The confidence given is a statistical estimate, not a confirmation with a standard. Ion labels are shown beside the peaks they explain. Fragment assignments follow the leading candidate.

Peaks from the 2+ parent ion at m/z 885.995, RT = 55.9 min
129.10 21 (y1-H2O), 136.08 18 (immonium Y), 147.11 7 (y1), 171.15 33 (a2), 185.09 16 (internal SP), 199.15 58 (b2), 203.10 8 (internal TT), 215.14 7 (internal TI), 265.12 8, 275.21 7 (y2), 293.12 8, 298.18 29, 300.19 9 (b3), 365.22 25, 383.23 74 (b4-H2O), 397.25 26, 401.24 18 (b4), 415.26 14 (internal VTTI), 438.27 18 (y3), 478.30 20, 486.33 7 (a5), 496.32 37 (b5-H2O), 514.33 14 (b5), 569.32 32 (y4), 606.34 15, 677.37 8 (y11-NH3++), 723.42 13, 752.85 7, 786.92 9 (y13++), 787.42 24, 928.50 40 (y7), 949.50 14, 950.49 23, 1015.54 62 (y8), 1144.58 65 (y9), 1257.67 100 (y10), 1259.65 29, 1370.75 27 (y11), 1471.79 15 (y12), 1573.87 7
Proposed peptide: VVTTILESPYVMYKK
Probability correct: 99%
Theoretical neutral mass: 1769.9637 Da
Backbone bonds with an ion: 11 of 14
Protein: Glutamate receptor 3 (GRIA3, P42263)
Position in protein: 426-440
Taxon: Homo sapiens
Order taken from the database: P9-V11

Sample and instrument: The analysed material came from Homo sapiens. Tandem mass spectra were obtained by HCD.